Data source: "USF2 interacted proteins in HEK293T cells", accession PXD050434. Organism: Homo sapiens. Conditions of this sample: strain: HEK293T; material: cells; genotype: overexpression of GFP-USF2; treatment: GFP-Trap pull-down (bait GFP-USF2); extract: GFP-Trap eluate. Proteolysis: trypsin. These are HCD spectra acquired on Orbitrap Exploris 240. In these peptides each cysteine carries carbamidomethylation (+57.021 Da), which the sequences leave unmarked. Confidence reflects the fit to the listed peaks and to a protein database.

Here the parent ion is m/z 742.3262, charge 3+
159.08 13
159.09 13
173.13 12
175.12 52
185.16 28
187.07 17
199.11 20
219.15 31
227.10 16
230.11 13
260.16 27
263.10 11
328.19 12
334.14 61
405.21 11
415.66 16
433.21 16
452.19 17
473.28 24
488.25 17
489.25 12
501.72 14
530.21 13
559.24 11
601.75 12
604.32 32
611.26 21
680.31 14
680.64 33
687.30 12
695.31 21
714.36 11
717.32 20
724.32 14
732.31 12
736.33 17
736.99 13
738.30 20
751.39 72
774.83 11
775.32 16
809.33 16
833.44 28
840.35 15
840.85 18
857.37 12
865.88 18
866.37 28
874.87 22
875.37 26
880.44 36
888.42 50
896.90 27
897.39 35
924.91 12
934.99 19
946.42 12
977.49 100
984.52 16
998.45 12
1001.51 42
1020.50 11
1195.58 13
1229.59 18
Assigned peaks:
159.08: a2
175.12: y1
187.07: b2
334.14: b3
405.21: a4
433.21: b4
473.28: y4
489.25: y8^2
604.32: y5
680.31: y17^3
680.64: y17^3 13C
736.33: precursor-H2O^3
751.39: y6
774.83: y13^2
840.35: y14^2
840.85: y14^2 13C
880.44: y7
896.90: y15^2
897.39: y15^2 13C
946.42: y16^2
977.49: y8
1195.58: y10
Potential peptides:
1. ADFVLMDTVSMPEFMANLR and a calcium ion in place of two protons (+37.947 Da), position not fixed by the fragments [fairly high, 90%]
Protein match: Unconventional myosin-Id (MYO1D, O94832)
Residues: 12-30
Organism: Homo sapiens
Neutral mass: 2223.957 Da